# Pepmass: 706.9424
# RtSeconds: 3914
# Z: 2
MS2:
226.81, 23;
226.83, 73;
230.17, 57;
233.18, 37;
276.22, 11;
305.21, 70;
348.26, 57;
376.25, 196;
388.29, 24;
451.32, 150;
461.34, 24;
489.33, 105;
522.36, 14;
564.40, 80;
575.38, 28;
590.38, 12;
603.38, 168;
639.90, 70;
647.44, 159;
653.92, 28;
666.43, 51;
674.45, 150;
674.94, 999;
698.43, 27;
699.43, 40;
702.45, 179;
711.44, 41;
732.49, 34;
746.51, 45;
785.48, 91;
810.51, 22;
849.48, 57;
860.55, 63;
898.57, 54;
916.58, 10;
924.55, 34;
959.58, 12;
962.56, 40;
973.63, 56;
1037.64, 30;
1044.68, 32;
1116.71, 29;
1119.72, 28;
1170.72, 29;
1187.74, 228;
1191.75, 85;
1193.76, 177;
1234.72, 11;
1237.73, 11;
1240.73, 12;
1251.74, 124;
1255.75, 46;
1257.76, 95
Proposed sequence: [TMTpro]-ALNVM[Oxidation]LK[TMTpro]
How sure: 99%
Could also be: none close
Mods: a TMTpro tag on the N-terminus, oxidation on M5 and a TMTpro tag on K7 | Explained intensity: 68% | Bond coverage: 6 of 6 | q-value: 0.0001 | Neutral mass: 1411.870 Da
Explained peaks: 305.21 [tag ion]; 348.26 [a1]; 376.25 [b1]; 451.32 [y1]; 461.34 [a2]; 489.33 [b2]; 564.40 [y2]; 575.38 [a3]; 603.38 [b3]; 647.44 [y3-CH4SO]; 674.45 [a4]; 674.94 [parent-CH4SO 2+]; 698.43 [parent-NH3 2+]; 702.45 [b4]; 711.44 [y3]; 746.51 [y4-CH4SO]; 785.48 [b5-CH4SO]; 810.51 [y4]; 849.48 [b5]; 860.55 [y5-CH4SO]; 898.57 [b6-CH4SO]; 924.55 [y5]; 962.56 [b6]; 973.63 [y6-CH4SO]; 1037.64 [y6]

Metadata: Proteins were digested with trypsin. The mass spectrometer was Orbitrap Fusion Lumos.